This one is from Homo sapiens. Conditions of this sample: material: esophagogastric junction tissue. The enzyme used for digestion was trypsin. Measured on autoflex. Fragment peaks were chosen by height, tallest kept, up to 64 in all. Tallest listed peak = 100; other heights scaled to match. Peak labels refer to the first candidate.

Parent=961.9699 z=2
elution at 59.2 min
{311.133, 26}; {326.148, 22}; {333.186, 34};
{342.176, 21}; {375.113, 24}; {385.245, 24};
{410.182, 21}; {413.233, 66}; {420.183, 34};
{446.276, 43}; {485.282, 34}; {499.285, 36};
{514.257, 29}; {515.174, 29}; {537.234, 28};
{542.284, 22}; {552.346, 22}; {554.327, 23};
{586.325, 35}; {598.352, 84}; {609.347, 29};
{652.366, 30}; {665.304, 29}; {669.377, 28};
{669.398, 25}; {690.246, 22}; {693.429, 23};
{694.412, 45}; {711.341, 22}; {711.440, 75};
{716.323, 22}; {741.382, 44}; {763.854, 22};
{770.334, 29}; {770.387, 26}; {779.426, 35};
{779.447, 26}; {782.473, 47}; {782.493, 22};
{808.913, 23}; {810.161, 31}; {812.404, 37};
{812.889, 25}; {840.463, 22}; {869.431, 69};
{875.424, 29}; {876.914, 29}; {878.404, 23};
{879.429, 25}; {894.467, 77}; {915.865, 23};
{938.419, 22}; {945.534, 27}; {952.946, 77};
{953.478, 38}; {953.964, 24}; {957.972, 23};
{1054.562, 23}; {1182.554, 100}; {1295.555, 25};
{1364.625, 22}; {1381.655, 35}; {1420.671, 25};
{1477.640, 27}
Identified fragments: y2 = 333.186; y3 = 446.276; y4 = 609.347; y6 = 779.447; y7 = 894.467; y9 = 1182.554; y11 = 1381.655; y13 2+ = 812.404; y14 2+ = 876.914; b4 = 413.233; b5 = 542.284; b7 = 741.382; b8 = 869.431; b13 = 1477.640; y11-NH3 = 1364.625; a4 = 385.245; p-H2O 2+ = 952.946
Match: VAEIEAQQC(+57.02)N(+0.98)GIYIWK [98%]
Elemental formula: C86H131N21O27S
Calculated monoisotopic mass: 1921.9244 Da
Precursor mass error: +0.4 ppm
Share of listed intensity explained: 36%
Backbone bonds with an ion: 11 of 15
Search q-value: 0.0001
From protein: TNF receptor-associated factor 6 (TRAF6, Q9Y4K3)
Residues: 341-356
Species: Homo sapiens
Precursor neutral mass: 1921.925 Da
Residues whose order the peaks leave open: V1-A2, A6-Q7, G11-I12, W15-K16